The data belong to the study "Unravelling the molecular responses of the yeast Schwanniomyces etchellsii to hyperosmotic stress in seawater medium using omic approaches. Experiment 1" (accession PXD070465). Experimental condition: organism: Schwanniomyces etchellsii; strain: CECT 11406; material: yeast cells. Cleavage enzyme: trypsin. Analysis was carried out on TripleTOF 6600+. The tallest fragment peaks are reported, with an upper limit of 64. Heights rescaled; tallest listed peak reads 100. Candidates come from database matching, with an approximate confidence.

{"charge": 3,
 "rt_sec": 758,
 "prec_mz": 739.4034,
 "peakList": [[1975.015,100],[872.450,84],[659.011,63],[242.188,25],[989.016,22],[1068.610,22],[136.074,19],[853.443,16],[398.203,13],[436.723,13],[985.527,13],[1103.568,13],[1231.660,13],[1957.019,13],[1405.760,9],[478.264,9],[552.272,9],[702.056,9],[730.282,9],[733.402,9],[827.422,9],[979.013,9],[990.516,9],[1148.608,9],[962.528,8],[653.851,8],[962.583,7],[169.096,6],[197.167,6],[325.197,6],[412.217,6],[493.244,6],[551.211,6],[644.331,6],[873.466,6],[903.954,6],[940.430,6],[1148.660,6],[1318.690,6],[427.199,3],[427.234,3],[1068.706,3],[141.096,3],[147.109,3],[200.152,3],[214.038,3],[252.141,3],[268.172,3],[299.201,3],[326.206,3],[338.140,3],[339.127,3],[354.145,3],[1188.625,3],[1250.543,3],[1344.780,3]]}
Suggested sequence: LKPATQTASGIYIPEKNQEK 90%
Share of listed intensity explained: 69%; Bond coverage: 8 of 19; Observed mass: 2215.188 Da
Assignments:
872.450	y7
436.723	y7++
985.527	y8
1148.608	y9
1318.690	y11
853.443	y15++
903.954	y16++
1975.015	y18
659.011	y18+++
242.188	b2
478.264	b10++
1068.610	b11
1231.660	b12
1957.019	y18-H2O
979.013	y18-H2O++
962.528	b18-NH3++
733.402	precursor-H2O+++
169.096	internal PA
398.203	internal PATQ
136.074	imm(Y)